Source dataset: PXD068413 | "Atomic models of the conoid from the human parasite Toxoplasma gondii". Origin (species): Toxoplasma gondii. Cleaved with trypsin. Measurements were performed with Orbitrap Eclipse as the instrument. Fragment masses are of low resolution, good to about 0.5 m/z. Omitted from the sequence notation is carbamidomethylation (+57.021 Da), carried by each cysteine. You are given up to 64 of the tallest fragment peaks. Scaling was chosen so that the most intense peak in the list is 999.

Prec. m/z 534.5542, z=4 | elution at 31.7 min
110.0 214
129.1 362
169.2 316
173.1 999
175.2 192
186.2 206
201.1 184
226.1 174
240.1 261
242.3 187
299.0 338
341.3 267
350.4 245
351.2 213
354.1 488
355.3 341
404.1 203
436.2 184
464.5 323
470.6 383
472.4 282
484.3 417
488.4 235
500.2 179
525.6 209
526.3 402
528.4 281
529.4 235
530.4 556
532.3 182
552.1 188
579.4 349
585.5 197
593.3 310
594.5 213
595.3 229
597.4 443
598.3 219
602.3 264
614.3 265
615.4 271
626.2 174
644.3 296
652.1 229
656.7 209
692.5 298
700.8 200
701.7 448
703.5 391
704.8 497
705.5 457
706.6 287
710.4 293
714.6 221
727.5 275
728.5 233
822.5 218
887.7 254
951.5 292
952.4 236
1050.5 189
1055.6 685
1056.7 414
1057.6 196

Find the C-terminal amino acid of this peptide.
That is lysine (K).

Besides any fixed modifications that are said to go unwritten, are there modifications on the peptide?
Modifications to report: none.

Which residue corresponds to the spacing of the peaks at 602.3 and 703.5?
The separation is 101.2, consistent with threonine (T) at residue mass 101.0.

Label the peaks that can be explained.
602.3	y5
703.5	y6
1055.6	y10
528.4	y10^2
656.7	y13^2
704.8	y14^2
470.6	y14^3
614.3	b5
727.5	b6
129.1	y1-18
201.1	y2-17
710.4	b6-17
822.5	b16-18^2
597.4	b17^3 or b5-17
530.4	precursor-18^4
1056.7	y10 M+1

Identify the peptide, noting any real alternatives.
QTDRLLPAGKPAALTQQQAK [very high]

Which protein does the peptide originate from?
Uncharacterized protein (TGME49_225020, S8G5Q1), residues 892 to 911.

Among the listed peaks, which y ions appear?
y5, y6, y10, y13 and y14.

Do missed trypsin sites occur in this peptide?
1, C-terminal to R4.